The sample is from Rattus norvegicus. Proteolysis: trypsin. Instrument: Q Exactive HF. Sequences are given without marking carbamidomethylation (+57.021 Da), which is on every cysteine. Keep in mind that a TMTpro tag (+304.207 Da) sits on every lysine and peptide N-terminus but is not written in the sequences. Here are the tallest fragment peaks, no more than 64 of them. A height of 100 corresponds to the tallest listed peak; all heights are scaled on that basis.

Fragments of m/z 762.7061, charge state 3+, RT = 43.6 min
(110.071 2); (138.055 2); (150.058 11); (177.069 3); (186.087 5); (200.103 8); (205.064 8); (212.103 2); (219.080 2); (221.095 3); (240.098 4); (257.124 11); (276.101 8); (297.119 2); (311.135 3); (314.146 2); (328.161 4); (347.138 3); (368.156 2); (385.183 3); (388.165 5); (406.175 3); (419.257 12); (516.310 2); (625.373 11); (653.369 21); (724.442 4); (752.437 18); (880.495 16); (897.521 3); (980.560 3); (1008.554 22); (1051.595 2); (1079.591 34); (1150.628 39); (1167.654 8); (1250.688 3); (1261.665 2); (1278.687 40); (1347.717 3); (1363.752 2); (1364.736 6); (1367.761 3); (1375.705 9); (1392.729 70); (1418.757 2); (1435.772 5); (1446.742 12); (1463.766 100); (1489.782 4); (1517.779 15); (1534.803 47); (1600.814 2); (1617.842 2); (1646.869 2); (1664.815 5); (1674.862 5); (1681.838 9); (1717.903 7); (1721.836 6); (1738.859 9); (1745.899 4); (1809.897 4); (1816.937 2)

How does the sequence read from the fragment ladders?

The uncharged mass of the precursor at m/z 762.7061 (3+) is 2285.096 Da.

y ions in order from the C-terminus, measured from water plus a proton (19.018):
y1 150.058: +131.040 = M
y2 221.095: +71.037 = A
y4 406.175: +185.080 = a gap that could be A + N, or G + Q
From the end of the y ladder to the whole peptide (MH+): 1879.93 = a gap, not read here

b ladder (N-terminus first), start = proton (1.007):
b1 419.257: +418.250 = N with the terminal +304.21
b2 516.310: +97.053 = P
b3 653.369: +137.059 = H
b4 752.437: +99.068 = V
b5 880.495: +128.058 = Q
b6 1008.554: +128.059 = Q
b7 1079.591: +71.037 = A
b8 1150.628: +71.037 = A
b9 1278.687: +128.059 = Q
b10 1392.729: +114.042 = N
b11 1463.766: +71.037 = A
b12 1534.803: +71.037 = A
b13 1681.838: +147.035 = M(+15.99)
b14 1738.859: +57.021 = G
b15 1809.897: +71.038 = A

Joining the ladders at b 1809.897 and y 406.175: 71.04 = A

So far the sequence reads NPHVQQAAQNAAM[+15.9949]GAA(185.080 Da)AM, with masses in place of the unread parts.

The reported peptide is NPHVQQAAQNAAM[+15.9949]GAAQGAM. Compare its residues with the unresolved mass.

Gap 185.080 -> QG (185.080)
The whole peptide comes to 2285.097 Da, against 2285.096 measured.

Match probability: 0.99
Assigned peaks: 110.07: H immonium; 150.06: y1; 177.07: M[+15.9949]G-28 internal; 186.09: NA internal; 200.10: QA internal; 205.06: M[+15.9949]G internal; 219.08: AM[+15.9949] internal; 221.10: y2; 257.12: QQ internal; 276.10: AM[+15.9949]G internal; 314.15: AQN internal; 328.16: QQA internal; 347.14: AAM[+15.9949]G internal; 385.18: AAQN internal; 388.17: y4-18; 406.18: y4; 419.26: b1; 516.31: b2; 625.37: a3; 653.37: b3; 724.44: a4; 752.44: b4; 880.50: b5; 980.56: a6; 1008.55: b6; 1051.60: a7; 1079.59: b7; 1150.63: b8; 1250.69: a9; 1261.67: b9-17; 1278.69: b9; 1364.74: a10; 1375.71: b10-17; 1392.73: b10; 1435.77: a11; 1446.74: b11-17; 1463.77: b11; 1517.78: b12-17; 1534.80: b12; 1617.84: b13-64; 1664.82: b13-17; 1674.86: b14-64; 1681.84: b13; 1721.84: b14-17; 1738.86: b14; 1745.90: b15-64; 1809.90: b15; 1816.94: b16-64